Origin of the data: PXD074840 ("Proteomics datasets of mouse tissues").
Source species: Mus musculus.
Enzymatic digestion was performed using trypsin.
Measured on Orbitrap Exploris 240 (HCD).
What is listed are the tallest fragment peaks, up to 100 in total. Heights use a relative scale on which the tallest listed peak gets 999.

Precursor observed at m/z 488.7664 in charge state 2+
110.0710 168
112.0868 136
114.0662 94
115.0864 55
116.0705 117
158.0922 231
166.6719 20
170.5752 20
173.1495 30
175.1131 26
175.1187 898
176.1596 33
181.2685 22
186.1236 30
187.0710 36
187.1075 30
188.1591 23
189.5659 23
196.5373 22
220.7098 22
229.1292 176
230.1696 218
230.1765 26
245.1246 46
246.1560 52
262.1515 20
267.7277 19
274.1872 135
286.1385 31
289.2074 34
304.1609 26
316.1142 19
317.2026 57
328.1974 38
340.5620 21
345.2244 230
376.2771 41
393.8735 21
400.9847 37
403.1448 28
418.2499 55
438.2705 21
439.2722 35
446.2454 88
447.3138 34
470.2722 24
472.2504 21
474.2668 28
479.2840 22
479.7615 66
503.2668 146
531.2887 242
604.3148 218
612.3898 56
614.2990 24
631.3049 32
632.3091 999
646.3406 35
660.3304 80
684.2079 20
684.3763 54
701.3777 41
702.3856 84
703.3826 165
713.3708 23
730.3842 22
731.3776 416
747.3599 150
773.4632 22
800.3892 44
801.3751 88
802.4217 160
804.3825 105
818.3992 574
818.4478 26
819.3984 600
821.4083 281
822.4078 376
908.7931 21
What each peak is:
R-NH3 immonium	112.09
y1-NH3	158.09
y1	175.12
internal-EG	187.07
y2-NH3	229.13
intact tag	230.17
y2	246.16
internal-GEV	286.14
a1	289.21
internal-EGE	316.11
b1	317.20
y3-NH3	328.20
y3	345.22
a2	418.25
b2	446.25
y4	474.27
prec-H2O++	479.76
b3	503.27
y5	531.29
a4	604.31
b4-H2O	614.30
b4	632.31
y6	660.33
a5	703.38
b5-H2O	713.37
b5	731.38
b6	802.42
Peptide call: [+229.1629]-SEGEVAR
Assignment confidence: 99%
PTMs: a TMT 6/10/11-plex tag on the N-terminus
Molecular formula: C37[13C]4H70N11[15N]O15
Error: -0.6 ppm
Share of listed intensity explained: 55%
Bond coverage: 6 of 6
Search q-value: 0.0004
Source protein: Rab GDP dissociation inhibitor alpha (Gdi1, P50396)
Position in protein: 270-276
Measured neutral mass: 975.518 Da